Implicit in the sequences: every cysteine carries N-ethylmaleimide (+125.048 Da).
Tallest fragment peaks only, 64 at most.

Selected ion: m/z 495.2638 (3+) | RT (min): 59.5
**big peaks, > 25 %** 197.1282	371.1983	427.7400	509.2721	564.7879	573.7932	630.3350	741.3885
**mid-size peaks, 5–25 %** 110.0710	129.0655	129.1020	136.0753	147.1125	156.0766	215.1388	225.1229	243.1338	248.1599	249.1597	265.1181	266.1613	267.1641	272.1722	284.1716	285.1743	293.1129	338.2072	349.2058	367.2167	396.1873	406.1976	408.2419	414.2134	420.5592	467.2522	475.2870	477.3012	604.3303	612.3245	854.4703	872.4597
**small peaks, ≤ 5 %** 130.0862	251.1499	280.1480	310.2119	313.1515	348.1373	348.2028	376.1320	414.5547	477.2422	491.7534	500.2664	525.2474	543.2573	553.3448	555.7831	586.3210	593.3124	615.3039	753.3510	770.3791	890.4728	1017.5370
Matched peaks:
y1: 147.1125
y2: 248.1599
y4: 475.2870
y5: 604.3303
y6: 741.3885
y6^2+: 371.1983
y7: 854.4703
y7^2+: 427.7400
y8: 1017.5370
y8^2+: 509.2721
y9^2+: 573.7932
y10^2+: 630.3350
y10^3+: 420.5592
b2: 225.1229
b3: 338.2072
b4: 467.2522
y1-18: 129.1020
y1-17: 130.0862
y5-18: 586.3210
y8-18^2+: 500.2664
y9-18^2+: 564.7879
a2: 197.1282
a3: 310.2119
internal LE-28: 215.1388
internal LE: 243.1338
internal LH: 251.1499
internal EY-28: 265.1181
internal EY: 293.1129
internal LEY: 406.1976
internal YLH: 414.2134
internal EYLH: 543.2573
imm H: 110.0710
imm Y: 136.0753
Rank 1: (pyro)-EILEYLHEVQTK - 75% or something unlisted - 25%
Observed mass: 1482.770 Da

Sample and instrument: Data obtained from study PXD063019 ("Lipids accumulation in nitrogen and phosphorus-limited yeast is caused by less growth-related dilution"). Species in the dataset: Yarrowia lipolytica and Rhodotorula toruloides. The sample: strain: IFO0880; material: cells; method: label-free data-dependent acquisition, Orbitrap Fusion Lumos. The proteins had been digested by trypsin. Peptides were fragmented with HCD.